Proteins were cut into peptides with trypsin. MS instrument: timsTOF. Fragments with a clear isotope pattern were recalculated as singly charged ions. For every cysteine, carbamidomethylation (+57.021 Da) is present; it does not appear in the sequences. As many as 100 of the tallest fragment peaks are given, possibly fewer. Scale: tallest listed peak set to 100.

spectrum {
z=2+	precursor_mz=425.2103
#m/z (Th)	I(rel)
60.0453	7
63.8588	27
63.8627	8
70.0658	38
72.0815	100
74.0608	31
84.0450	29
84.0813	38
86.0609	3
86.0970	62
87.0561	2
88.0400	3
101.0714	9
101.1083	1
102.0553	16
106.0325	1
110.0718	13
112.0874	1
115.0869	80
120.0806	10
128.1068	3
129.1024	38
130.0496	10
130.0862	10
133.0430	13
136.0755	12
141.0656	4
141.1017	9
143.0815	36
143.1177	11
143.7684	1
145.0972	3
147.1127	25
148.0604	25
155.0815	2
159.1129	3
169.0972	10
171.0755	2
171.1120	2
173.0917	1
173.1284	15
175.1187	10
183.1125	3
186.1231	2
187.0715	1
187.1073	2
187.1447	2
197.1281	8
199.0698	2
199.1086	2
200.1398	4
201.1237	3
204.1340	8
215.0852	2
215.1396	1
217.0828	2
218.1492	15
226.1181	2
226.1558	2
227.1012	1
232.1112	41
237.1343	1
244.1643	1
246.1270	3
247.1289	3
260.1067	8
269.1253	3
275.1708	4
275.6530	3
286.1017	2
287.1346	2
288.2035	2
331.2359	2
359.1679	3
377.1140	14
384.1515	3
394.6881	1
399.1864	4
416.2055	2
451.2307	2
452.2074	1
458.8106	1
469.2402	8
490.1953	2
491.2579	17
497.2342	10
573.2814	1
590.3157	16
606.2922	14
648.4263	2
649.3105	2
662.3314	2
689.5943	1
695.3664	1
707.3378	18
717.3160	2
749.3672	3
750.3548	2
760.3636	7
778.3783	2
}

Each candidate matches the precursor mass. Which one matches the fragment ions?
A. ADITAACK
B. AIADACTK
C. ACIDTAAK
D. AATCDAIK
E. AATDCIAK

E

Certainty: confident, 99%
Fragment annotation: T immonium at 74.0608, K-NH3 immonium at 84.0813, L/I immonium at 86.0970, D immonium at 88.0400, K immonium at 101.1083, a2 at 115.0869, y1-H2O at 129.1024, y1-NH3 at 130.0862, C(cam) immonium at 133.0430, b2 at 143.0815, y1 at 147.1127, y2-H2O at 200.1398, y2-NH3 at 201.1237, y2 at 218.1492, b3-H2O at 226.1181, y3 at 331.2359, TDC internal at 377.1140, p-H2O 2+ at 416.2055, TDCI internal at 490.1953, y4 at 491.2579, y5 at 606.2922, y6 at 707.3378, y7-H2O at 760.3636, y7 at 778.3783